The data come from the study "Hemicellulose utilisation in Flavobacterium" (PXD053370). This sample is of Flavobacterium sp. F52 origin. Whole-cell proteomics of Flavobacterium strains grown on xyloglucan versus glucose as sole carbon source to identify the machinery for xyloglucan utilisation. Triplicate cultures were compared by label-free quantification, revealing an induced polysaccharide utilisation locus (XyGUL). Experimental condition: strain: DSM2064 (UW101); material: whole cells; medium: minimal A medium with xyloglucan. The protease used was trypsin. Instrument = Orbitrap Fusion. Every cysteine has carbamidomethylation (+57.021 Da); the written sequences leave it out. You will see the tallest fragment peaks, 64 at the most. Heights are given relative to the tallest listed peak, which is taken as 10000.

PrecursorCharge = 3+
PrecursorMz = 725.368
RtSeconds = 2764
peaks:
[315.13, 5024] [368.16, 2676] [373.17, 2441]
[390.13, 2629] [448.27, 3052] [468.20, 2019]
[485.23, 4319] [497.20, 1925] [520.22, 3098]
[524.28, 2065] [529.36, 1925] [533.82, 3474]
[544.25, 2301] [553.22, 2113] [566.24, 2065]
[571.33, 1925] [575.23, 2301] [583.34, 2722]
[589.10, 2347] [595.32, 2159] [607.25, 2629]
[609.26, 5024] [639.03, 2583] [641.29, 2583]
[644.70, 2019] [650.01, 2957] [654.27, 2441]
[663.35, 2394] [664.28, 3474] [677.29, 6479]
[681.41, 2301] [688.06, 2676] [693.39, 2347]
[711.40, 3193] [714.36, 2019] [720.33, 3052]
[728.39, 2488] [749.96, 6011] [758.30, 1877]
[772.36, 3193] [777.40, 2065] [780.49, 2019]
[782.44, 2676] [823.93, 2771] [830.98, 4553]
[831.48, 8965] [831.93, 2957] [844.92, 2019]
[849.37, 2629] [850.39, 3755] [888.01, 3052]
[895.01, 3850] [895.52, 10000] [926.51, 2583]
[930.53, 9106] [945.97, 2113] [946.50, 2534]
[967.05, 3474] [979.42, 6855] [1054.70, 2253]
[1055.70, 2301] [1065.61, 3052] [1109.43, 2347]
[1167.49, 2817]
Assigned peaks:
- y3-H2O, 373.17
- b4-NH3, 468.20
- b4, 485.23
- y4, 520.22
- y10-NH3++, 575.23
- y5, 607.25
- b6-H2O, 693.39
- b6, 711.40
- y6, 720.33
- b7, 782.44
- y7, 849.37
- b8, 895.52
- b10, 1065.61
Peptide candidates: {"QLQDIIAILGMEELSEEDK": "90%"}
PTMs: none | Formula: C93H156N22O35S | Calculated monoisotopic mass: 2173.0824 Da | Bond coverage: 9 of 18 | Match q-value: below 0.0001